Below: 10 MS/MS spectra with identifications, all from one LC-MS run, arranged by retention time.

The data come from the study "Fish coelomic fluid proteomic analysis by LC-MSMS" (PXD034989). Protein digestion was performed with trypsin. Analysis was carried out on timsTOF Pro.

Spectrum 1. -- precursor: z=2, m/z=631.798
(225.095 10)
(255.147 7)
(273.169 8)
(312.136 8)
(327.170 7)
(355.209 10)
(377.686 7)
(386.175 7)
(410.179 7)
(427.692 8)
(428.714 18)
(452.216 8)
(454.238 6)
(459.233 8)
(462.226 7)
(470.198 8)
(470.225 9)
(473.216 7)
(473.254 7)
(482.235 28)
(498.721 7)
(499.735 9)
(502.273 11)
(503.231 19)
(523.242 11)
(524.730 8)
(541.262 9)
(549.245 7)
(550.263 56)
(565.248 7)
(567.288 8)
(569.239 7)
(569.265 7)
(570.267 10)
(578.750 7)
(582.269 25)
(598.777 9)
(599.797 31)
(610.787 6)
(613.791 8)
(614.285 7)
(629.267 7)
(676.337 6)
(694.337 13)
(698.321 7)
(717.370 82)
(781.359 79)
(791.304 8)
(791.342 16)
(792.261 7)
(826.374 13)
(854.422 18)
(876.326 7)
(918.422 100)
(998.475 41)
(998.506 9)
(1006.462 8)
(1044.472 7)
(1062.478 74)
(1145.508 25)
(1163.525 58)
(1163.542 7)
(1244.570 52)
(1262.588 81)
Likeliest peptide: VTGSHSQFM[+15.9949]PR (99%)
Bonds covered: 6 of 10
Peak identities: 918.422 = y7, 717.370 = y6-CH4SO, 1262.588 = prec, 781.359 = y6, 1062.478 = y9, 1163.525 = y10, 550.263 = y10-CH4SO(2+), 998.475 = y9-CH4SO, 599.797 = prec-CH4SO(2+), 482.235 = b5, 582.269 = y10(2+), 1145.508 = y10-H2O, 503.231 = y8(2+), 854.422 = y7-CH4SO, 826.374 = b8-H2O, 694.337 = y5, 502.273 = y4-CH4SO, 355.209 = y3-CH4SO, 1044.472 = y9-H2O, 255.147 = y2-NH3, 549.245 = y4-NH3, 327.170 = b4-H2O, 569.265 = b6, 454.238 = a5

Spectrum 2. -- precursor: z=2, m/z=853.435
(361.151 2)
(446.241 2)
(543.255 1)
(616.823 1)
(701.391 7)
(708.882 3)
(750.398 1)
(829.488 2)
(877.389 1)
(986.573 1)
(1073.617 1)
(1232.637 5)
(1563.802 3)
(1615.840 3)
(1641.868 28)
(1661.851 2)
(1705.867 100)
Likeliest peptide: AAM[+15.9949]AIC[+57.0215]SGVKPTLNTR (90%)
Bonds covered: 6 of 15
Peak identities: 1705.867 = prec, 701.391 = y6, 1232.637 = y11, 708.882 = y13(2+), 1563.802 = y14, 361.151 = b4, 829.488 = y7, 543.255 = b11-NH3(2+), 877.389 = b9, 616.823 = y11(2+)

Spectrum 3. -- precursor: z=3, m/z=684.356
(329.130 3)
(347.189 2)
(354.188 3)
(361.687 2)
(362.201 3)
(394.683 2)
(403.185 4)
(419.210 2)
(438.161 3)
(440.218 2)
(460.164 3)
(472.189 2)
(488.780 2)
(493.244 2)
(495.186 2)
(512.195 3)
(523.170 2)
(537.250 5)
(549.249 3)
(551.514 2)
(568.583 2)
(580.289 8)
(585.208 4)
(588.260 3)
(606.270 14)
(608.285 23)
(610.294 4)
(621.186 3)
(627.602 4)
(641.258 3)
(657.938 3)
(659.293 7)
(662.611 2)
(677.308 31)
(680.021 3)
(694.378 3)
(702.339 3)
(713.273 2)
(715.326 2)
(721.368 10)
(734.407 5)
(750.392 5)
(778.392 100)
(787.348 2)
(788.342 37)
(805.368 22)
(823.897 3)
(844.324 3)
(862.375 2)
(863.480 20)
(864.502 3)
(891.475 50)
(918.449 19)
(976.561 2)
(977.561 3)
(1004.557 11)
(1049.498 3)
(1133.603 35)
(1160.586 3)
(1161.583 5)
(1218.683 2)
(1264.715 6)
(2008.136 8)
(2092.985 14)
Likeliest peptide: HRGDAAIGILELQAGDTEGK (99%)
Bonds covered: 11 of 19
Peak identities: 778.392 = b8, 891.475 = b9, 788.342 = y8-NH3, 1133.603 = b11, 677.308 = y7, 608.285 = b6, 805.368 = y8, 863.480 = a9, 918.449 = y9, 606.270 = y6, 1004.557 = b10, 721.368 = b7, 580.289 = a6, 659.293 = y7-H2O, 750.392 = a8, 537.250 = b5, 403.185 = y8(2+), 549.249 = y5, 588.260 = y6-H2O, 976.561 = a10, 787.348 = y8-H2O

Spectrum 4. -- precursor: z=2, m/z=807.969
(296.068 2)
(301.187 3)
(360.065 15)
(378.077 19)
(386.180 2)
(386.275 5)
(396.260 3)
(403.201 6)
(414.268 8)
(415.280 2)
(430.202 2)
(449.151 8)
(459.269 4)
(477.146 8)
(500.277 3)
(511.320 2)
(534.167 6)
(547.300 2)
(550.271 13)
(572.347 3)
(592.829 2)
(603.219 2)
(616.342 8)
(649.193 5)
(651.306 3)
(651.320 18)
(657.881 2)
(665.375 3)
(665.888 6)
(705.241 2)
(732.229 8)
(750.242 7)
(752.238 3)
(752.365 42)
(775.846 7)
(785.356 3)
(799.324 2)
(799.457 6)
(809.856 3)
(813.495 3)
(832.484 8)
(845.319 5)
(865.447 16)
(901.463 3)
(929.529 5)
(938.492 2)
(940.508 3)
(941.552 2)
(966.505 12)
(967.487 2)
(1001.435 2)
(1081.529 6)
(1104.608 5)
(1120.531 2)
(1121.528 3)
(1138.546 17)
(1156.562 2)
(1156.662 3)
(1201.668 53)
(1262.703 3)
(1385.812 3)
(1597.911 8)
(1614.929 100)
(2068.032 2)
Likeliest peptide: KTAIPYQQLLGLNR (99%)
Bonds covered: 8 of 13
Peak identities: 1614.929 = prec, 1201.668 = y10, 414.268 = b4, 799.457 = prec-NH3(2+), 386.275 = a4, 1104.608 = y9, 459.269 = y4, 572.347 = y5, 813.495 = y7, 396.260 = b4-H2O, 1156.662 = b10, 1385.812 = y12, 301.187 = b3, 657.881 = y11(2+), 941.552 = y8, 511.320 = b5, 592.829 = y10-NH3(2+)
Likely interfering peptide: RLPHLTNPYAVAM[+15.9949]TSYALANAK, charge 3, m/z 806.76; its peaks: 832.484 = b7, 929.529 = b8, 938.492 = y9, 1156.562 = y11, 1262.703 = b11

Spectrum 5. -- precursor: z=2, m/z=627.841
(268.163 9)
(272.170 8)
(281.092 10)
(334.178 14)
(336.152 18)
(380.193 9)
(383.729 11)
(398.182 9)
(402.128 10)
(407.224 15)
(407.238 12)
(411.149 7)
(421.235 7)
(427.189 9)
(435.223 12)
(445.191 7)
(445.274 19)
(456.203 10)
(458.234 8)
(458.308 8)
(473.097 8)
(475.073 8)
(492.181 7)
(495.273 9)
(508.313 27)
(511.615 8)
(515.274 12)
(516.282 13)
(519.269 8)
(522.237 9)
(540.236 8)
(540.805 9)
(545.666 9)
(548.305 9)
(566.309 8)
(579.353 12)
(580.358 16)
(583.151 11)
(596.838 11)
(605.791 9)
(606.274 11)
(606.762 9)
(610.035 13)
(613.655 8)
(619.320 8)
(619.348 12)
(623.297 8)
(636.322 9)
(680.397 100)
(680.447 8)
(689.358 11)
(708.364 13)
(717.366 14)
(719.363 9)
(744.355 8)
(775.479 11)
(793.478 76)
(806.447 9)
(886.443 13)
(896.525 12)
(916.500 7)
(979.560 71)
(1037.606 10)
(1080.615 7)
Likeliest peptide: SSTWLTAYVVK (99%)
Bonds covered: 6 of 10
Peak identities: 680.397 = y6, 793.478 = y7, 979.560 = y8, 508.313 = y4, 336.152 = int TAY, 334.178 = int AYV, 579.353 = y5, 435.223 = int TAYV, 775.479 = y7-H2O, 540.805 = y9(2+), 619.320 = prec-NH3(2+), 1080.615 = y9

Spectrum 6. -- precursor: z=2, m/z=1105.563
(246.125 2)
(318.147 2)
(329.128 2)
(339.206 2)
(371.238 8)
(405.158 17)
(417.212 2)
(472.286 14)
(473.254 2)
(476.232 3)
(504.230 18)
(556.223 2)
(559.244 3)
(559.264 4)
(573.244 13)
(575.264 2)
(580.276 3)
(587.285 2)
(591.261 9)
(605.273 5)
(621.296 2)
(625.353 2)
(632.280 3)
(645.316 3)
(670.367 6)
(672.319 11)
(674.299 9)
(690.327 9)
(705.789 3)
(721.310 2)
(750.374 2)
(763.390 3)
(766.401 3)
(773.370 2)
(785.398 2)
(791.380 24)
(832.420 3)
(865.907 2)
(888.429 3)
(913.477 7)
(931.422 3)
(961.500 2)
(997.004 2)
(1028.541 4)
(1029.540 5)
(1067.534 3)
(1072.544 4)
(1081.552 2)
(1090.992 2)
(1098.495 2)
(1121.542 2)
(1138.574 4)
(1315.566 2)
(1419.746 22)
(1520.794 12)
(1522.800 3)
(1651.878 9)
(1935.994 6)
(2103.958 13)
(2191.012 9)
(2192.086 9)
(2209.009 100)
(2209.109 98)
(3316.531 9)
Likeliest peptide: C[+57.0215]IMVSVTPALSSDYTLTPVR (90%)
Bonds covered: 9 of 19
Peak identities: 791.380 = b7, 1419.746 = y13, 504.230 = b4, 405.158 = b3, 472.286 = y4, 573.244 = b5-H2O, 1520.794 = y14, 672.319 = b6-H2O, 591.261 = b5, 690.327 = b6, 371.238 = y3, 1138.574 = y10, 1072.544 = b10, 888.429 = b8, 476.232 = a4, 417.212 = int MVSV, 773.370 = b7-H2O, 318.147 = int MVS, 1121.542 = y10-NH3, 246.125 = a2

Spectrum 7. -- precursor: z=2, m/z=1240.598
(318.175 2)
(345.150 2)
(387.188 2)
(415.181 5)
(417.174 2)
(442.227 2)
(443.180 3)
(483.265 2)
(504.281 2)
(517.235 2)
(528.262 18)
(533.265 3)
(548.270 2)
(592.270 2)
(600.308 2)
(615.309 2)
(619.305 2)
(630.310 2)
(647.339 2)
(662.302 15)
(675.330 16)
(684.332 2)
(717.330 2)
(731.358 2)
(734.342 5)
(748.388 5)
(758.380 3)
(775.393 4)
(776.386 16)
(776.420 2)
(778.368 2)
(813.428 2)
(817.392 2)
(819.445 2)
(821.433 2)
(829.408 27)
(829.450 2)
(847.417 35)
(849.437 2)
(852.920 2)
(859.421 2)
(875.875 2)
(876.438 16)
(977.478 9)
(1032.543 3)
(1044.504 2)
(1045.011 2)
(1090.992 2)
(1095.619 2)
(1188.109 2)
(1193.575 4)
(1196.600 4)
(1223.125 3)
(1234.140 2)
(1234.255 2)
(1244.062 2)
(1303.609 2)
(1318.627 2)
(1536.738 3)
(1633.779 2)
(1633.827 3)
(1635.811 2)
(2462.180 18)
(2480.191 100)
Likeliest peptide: DIDAIFTAPSSAVC[+57.0215]GVTLETNGNK (99%)
Bonds covered: 12 of 23
Peak identities: 2480.191 = prec, 847.417 = b8, 829.408 = b8-H2O, 528.262 = b5, 876.438 = y8, 776.386 = b7, 675.330 = b6, 662.302 = y6, 748.388 = a7, 415.181 = b4, 775.393 = y7, 758.380 = b7-H2O, 1032.543 = y10, 1536.738 = y15, 533.265 = y5, 318.175 = y3, 817.392 = y16(2+), 647.339 = a6, 442.227 = int PSSAV, 387.188 = a4, 1633.779 = y16, 859.421 = y8-NH3, 852.920 = y17(2+)

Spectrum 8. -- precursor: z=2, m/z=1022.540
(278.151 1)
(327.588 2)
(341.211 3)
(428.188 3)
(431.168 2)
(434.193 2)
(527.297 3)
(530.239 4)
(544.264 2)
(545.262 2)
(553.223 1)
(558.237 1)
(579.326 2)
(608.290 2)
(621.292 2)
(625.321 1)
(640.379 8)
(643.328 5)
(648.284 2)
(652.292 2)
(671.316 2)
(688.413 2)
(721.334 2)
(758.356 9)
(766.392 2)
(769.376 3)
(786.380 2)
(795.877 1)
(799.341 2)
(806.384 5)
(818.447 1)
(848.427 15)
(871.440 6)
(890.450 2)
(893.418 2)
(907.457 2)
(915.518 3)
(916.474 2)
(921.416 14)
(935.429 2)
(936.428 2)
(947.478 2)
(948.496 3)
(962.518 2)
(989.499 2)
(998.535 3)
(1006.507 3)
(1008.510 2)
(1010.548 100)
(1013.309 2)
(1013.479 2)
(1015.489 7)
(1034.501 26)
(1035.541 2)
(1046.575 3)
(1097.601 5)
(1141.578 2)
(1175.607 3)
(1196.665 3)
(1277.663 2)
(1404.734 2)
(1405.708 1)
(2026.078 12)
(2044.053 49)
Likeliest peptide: VIQWLQTEVVPDGWFVK (90%)
Bonds covered: 8 of 16
Peak identities: 848.427 = y7, 640.379 = b5, 1097.601 = b9, 1046.575 = y9, 1175.607 = y10, 527.297 = b4, 998.535 = b8, 1196.665 = b10, 916.474 = y15(2+), 1404.734 = y12, 579.326 = y4, 907.457 = y15-H2O(2+)

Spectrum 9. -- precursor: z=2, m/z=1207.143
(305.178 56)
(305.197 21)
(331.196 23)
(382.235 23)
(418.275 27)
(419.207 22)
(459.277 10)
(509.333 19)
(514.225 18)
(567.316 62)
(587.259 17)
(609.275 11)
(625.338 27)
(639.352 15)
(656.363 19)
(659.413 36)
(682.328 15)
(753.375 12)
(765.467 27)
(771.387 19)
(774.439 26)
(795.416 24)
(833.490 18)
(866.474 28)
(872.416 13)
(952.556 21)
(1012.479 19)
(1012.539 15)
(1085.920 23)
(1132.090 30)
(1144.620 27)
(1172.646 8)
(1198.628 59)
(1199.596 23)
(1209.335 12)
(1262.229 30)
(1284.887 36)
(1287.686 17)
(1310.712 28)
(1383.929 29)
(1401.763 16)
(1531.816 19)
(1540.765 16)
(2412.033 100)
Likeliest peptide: ALEASLADLQGTVQELDAGLISAK (90%)
Bonds covered: 7 of 23
Peak identities: 567.316 = b6-H2O, 1198.628 = prec-NH3(2+), 305.178 = y3, 659.413 = y7, 866.474 = b9-H2O, 1144.620 = y11, 774.439 = y8, 656.363 = b7, 771.387 = b8, 1401.763 = y14, 1012.539 = b10, 753.375 = b8-H2O

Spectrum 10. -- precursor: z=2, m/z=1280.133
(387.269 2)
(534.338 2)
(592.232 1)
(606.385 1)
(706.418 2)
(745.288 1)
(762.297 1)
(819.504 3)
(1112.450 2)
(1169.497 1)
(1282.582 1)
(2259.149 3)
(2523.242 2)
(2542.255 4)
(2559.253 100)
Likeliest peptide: NADGAYSTFGQGLGNTWLTAFVLR (90%)
Bonds covered: 9 of 23
Peak identities: 2559.253 = prec, 2259.149 = y21, 819.504 = y7, 387.269 = y3, 1112.450 = b11, 534.338 = y4, 706.418 = y6, 1169.497 = b12, 592.232 = b6, 762.297 = b8-H2O, 1282.582 = b13